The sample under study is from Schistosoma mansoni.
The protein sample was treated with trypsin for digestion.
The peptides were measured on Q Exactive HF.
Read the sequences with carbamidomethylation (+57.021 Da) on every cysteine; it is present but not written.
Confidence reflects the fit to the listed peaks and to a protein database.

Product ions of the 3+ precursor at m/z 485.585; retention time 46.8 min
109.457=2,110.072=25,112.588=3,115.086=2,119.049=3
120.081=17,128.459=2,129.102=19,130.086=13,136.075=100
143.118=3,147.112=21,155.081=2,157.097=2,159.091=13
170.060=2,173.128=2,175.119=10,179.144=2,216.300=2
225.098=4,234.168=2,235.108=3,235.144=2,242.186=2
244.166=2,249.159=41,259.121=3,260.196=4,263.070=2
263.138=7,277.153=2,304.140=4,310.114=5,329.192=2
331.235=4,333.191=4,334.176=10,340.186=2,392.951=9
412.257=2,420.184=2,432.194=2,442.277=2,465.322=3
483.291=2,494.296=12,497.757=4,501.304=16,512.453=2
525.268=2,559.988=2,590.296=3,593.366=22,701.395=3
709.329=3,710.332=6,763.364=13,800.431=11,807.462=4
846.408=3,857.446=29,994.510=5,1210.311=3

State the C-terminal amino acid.
It is lysine (K).

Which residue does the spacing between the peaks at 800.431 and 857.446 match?
With a residue mass of 57.021, glycine (G) matches the gap of 57.015.

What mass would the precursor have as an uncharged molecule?
1453.733 Da, from (m/z − 1.00728) × 3.

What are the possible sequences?
1) YLPSHGPLEQWK: very strong

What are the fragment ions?
  110.072 imm(H)
  129.102 y1-H2O
  130.086 y1-NH3
  136.075 imm(Y)
  147.112 y1
  155.081 internal-GP
  159.091 imm(W)
  225.098 internal-SH
  249.159 a2
  277.153 b2
  333.191 y2
  340.186 internal-PLE
  497.757 b9^2+
  590.296 y4
  800.431 y6
  857.446 y7
  994.510 b9
Probably mixed in: KTVTAM[+15.9949]DVVYALK, charge 3, m/z 485.60; its peaks: y2 260.196, y3 331.235, y4 494.296, b5 501.304, y5 593.366, b7 763.364, y7 807.462